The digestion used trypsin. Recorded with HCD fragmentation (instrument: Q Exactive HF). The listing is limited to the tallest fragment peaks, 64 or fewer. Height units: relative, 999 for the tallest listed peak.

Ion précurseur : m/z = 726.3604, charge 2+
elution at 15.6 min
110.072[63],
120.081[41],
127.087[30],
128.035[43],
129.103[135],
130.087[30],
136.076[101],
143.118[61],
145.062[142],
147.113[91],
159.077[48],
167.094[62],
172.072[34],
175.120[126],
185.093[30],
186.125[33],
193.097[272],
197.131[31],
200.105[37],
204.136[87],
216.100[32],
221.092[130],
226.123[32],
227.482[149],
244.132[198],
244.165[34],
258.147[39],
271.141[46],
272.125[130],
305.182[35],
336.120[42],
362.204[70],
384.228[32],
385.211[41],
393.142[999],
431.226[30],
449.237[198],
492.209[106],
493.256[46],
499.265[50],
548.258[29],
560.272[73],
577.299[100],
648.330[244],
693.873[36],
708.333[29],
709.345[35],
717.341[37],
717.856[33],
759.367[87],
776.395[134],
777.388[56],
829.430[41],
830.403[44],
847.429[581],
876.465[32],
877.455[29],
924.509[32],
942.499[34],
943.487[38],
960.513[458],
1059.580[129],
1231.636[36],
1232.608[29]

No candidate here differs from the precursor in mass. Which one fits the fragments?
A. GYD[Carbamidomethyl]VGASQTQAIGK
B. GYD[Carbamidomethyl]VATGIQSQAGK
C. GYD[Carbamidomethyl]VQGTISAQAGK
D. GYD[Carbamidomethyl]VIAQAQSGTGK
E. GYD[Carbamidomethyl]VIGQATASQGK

Answer: D
Matching b and y ions: 8 for A, 8 for B, 8 for C, 15 for D and 9 for E.

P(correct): 0.90
Labelled peaks: 147.113 = y1, 204.136 = y2, 305.182 = y3, 362.204 = y4, 449.237 = y5, 577.299 = y6, 648.330 = y7, 776.395 = y8, 847.429 = y9, 960.513 = y10, 1059.580 = y11, 1231.636 = y12, 221.092 = b2, 393.142 = b3, 492.209 = b4, 129.103 = y1-H2O, 130.087 = y1-NH3, 186.125 = y2-H2O, 431.226 = y5-H2O, 560.272 = y6-NH3, 759.367 = y8-NH3, 829.430 = y9-H2O, 830.403 = y9-NH3, 942.499 = y10-H2O, 943.487 = y10-NH3, 193.097 = a2, 717.856 = prec-NH3++, 145.062 = int. SG, 159.077 = int. GT, 200.105 = int. AQ, 216.100 = int. QS, 244.132 = int. D[Carbamidomethyl]V-CO, 271.141 = int. AQA, 272.125 = int. D[Carbamidomethyl]V, 336.120 = int. YD[Carbamidomethyl], 384.228 = int. IAQA, 385.211 = int. D[Carbamidomethyl]VI, 136.076 = Y immonium